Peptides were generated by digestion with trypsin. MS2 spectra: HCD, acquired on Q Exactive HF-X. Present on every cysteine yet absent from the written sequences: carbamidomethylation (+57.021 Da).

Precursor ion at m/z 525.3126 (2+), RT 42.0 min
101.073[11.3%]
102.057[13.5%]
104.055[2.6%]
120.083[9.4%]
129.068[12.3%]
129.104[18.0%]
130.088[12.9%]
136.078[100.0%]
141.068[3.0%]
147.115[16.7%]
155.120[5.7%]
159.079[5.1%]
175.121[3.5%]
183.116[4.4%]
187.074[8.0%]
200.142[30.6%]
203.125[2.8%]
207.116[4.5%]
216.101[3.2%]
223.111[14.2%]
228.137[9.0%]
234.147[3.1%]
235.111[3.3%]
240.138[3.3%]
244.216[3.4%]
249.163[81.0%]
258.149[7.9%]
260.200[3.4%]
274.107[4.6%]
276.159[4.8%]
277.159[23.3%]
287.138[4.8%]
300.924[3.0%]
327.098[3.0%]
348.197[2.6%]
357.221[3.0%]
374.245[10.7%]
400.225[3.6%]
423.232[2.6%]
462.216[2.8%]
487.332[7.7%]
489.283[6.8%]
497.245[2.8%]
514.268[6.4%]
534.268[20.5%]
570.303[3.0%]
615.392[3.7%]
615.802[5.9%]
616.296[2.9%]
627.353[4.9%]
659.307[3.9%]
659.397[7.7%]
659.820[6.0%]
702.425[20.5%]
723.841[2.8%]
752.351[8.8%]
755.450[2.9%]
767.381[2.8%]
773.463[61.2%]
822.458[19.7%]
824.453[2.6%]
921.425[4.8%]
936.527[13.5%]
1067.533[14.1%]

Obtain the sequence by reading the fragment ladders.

The precursor, m/z 525.3126 with charge state 2+, has neutral mass 1048.611 Da.

Beginning at water plus a proton (19.018), read the y ions from the C-terminus:
y1 147.115: +128.097 = K
y2 260.200: +113.085 = L/I
y3 374.245: +114.045 = N
y4 487.332: +113.087 = L/I
y5 615.392: +128.060 = Q
y6 702.425: +87.033 = S
y7 773.463: +71.038 = A
y8 936.527: +163.064 = Y
From the final y ion to the whole peptide (MH+): 113.09 = L/I

The b ladder begins at 1.007 (a proton) and is read from the N-terminus:
b2 277.159: +276.152 = tentatively L/I + Y, order unknown
b3 348.197: +71.038 = A

The peptide in the match is LYASQLNIK, at 1048.592 Da by calculation. The steps do not tell L from I, so the letters chosen there are not shown by the ladders.

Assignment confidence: 99%
Peak identities:
136.08  immonium Y
249.16  a2
773.46  y7
200.14  int(LN-CO)
277.16  b2
702.43  y6
129.10  y1-H2O
147.12  y1
936.53  y8
130.09  y1-NH3
101.07  immonium Q
374.25  y3
228.14  int(LN)
487.33  y4
159.08  int(AS)
287.14  int(ASQ)
207.12  int(YA-CO)
615.39  y5
400.23  int(ASQL)
260.20  y2
235.11  int(YA)
216.10  int(SQ)
141.07  int(AS-H2O)
357.22  y3-NH3
755.45  y7-H2O
348.20  b3